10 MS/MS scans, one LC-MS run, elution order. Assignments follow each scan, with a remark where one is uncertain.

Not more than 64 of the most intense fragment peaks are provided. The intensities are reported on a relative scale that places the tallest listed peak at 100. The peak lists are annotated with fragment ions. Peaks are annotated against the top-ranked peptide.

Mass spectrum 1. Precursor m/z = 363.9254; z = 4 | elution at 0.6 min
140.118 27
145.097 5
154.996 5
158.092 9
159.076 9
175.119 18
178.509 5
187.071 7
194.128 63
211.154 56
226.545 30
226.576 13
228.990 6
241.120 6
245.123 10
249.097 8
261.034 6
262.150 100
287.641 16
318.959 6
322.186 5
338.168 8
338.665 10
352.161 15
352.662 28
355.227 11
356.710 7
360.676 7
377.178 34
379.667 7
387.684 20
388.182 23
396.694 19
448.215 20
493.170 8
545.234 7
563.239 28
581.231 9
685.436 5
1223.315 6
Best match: unidentified

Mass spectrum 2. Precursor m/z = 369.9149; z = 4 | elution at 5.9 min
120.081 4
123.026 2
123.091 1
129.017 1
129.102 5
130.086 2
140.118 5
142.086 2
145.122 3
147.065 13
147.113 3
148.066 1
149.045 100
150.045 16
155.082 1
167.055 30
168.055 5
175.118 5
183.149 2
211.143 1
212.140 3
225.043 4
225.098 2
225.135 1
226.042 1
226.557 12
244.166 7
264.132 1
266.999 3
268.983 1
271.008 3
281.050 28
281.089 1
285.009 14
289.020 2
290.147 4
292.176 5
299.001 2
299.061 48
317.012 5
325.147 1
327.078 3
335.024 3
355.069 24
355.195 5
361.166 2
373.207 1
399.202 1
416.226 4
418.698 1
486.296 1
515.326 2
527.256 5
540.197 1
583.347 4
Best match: none found

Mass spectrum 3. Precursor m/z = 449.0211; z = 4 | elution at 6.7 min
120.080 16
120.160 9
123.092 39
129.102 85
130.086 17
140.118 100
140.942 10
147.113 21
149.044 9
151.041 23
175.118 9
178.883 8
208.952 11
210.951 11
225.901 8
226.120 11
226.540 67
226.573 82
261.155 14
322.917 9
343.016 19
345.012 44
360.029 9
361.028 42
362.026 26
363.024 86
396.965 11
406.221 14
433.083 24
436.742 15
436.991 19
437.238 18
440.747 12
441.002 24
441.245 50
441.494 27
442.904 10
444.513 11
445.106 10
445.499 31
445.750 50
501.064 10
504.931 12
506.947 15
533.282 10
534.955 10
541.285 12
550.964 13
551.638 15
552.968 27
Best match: no confident match

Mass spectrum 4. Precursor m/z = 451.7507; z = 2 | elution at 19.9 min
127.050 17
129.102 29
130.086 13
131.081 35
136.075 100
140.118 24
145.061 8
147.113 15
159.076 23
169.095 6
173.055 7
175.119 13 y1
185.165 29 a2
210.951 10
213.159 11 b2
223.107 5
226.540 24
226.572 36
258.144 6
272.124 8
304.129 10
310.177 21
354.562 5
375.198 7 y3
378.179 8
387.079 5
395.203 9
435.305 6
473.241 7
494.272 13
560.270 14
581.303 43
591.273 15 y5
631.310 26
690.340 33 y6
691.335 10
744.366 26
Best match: VLVTDEAR
Estimated confidence: possible

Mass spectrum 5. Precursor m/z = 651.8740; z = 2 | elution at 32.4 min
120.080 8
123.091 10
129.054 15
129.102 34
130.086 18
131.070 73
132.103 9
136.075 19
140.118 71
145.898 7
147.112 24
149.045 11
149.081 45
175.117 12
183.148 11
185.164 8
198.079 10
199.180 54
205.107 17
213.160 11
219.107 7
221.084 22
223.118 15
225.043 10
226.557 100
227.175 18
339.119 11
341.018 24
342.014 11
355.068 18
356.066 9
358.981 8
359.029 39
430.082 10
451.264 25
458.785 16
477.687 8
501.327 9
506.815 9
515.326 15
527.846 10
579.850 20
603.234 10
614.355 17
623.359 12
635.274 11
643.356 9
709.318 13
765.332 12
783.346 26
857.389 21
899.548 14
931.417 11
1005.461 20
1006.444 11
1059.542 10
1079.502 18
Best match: unidentified

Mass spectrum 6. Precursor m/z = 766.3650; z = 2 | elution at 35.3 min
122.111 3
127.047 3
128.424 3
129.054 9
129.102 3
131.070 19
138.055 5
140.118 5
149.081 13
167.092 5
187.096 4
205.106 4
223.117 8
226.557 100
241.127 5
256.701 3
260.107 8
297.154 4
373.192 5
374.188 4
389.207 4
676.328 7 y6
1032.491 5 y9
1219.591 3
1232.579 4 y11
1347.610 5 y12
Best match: IADAEENLGESEVR
Estimated confidence: probable

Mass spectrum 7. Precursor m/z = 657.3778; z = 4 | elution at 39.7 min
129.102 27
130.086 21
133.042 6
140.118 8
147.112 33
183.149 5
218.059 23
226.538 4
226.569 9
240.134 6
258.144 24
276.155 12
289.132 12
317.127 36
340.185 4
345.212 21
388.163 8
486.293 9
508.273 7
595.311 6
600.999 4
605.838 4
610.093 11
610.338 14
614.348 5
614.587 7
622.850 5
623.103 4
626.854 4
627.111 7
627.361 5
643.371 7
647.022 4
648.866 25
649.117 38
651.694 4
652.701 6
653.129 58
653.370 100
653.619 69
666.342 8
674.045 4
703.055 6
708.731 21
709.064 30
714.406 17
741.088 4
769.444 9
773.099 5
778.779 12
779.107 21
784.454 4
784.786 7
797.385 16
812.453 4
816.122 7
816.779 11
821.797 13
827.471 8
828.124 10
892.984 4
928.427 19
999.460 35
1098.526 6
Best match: no reliable match
Several fragments fit a peptide of similar m/z: C(cam)GVAMMASYPTK/2 at m/z 658.30, with y1 = 147.112, b2 = 218.059, b3 = 317.127, y3 = 345.212, b4 = 388.163, y4 = 508.273, y5 = 595.311, y6 = 666.342, y7 = 797.385, y8 = 928.427, y9 = 999.460, y10 = 1098.526

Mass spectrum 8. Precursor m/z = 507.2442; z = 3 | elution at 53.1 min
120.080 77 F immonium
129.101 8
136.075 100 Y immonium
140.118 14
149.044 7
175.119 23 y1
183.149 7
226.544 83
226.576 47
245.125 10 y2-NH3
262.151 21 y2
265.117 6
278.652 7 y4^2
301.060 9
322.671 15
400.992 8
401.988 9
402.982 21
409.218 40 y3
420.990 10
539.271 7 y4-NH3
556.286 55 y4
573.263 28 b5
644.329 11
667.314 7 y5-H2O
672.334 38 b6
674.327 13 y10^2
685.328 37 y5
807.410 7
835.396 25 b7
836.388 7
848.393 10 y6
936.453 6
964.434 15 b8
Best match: ATERDVYEFFSR
Estimated confidence: confident

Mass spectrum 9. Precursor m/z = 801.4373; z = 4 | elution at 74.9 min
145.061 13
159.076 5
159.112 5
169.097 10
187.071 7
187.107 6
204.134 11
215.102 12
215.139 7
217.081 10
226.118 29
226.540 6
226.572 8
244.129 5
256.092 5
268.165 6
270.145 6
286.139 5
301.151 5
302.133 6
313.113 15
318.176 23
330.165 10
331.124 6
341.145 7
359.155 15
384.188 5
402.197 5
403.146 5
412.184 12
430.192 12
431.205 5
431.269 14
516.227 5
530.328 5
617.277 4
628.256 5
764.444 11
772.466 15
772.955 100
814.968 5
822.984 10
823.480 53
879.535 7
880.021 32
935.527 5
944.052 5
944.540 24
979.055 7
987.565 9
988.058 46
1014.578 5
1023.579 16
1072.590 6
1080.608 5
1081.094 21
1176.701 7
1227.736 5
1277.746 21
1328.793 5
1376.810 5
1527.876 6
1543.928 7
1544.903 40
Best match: unknown

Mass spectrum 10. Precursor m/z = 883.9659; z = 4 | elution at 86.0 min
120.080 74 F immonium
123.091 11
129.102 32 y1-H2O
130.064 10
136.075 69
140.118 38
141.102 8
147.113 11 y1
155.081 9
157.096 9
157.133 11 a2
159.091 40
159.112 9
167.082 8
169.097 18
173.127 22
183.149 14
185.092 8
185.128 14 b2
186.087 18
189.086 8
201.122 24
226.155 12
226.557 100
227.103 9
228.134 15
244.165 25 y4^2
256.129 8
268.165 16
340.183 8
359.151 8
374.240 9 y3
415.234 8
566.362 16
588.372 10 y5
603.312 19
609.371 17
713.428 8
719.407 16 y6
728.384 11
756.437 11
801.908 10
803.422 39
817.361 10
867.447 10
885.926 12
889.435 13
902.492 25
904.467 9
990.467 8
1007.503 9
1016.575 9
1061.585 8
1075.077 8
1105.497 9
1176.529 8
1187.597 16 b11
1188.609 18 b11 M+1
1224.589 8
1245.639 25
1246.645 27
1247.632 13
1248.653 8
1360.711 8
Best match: ALVQM(ox)GC(cam)KPSVPAVFIGQQFIGGANQVMTLQVK
Estimated confidence: probable

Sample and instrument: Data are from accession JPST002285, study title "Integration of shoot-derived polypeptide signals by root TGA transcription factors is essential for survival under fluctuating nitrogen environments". organism=Arabidopsis thaliana. The study asks how root TGA1 and TGA4 transcription factors integrate shoot-derived nitrogen deficiency signals (CEPD1, CEPD2, CEPDL2) and sufficiency signals (GrxS1-S8) to regulate high-affinity nitrate uptake in Arabidopsis. The proteins were cleaved with trypsin. The peptide ions were fragmented by HCD; the mass spectrometer was Orbitrap Exploris 480.